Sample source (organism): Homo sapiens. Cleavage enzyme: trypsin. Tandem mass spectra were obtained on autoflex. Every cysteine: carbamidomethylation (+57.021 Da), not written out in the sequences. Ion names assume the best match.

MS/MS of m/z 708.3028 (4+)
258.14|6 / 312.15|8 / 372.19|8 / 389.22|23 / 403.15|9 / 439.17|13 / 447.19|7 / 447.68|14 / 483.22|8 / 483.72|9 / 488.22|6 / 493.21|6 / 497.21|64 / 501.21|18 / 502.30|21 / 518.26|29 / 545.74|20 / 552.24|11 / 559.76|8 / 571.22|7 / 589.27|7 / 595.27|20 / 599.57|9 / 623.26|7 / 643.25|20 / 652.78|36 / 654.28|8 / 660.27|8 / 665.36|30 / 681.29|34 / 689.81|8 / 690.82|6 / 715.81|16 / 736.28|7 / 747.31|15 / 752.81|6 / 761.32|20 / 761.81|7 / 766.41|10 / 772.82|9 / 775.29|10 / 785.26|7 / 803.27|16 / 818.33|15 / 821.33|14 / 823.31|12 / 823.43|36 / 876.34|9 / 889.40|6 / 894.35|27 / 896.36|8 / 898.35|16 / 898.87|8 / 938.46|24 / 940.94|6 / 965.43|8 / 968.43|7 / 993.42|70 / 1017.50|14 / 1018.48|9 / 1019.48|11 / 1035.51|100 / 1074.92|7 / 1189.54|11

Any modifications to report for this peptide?
Negative.

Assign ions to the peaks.
258.14  y2-NH3
312.15  internal PVD
372.19  y3-NH3
389.22  y3
403.15  b7-H2O^2
447.68  b8^2
497.21  b9^2
502.30  y4
518.26  y9^2
545.74  b10^2
589.27  y10-H2O^2
595.27  b11^2
643.25  internal PVDGCN
652.78  b12^2
665.36  y5
681.29  b13^2
736.28  b6
766.41  y6
818.33  b15^2
821.33  y14^2
823.31  b7
823.43  y7
876.34  b8-H2O
894.35  b8
898.35  b16^2
938.46  y8
993.42  b9
1017.50  y9-H2O
1018.48  y9-NH3
1019.48  y9-NH3 M+1
1035.51  y9
1189.54  b11

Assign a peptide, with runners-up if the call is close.
ATECHHSAVPVDGCNCPDGTYLNQK - confident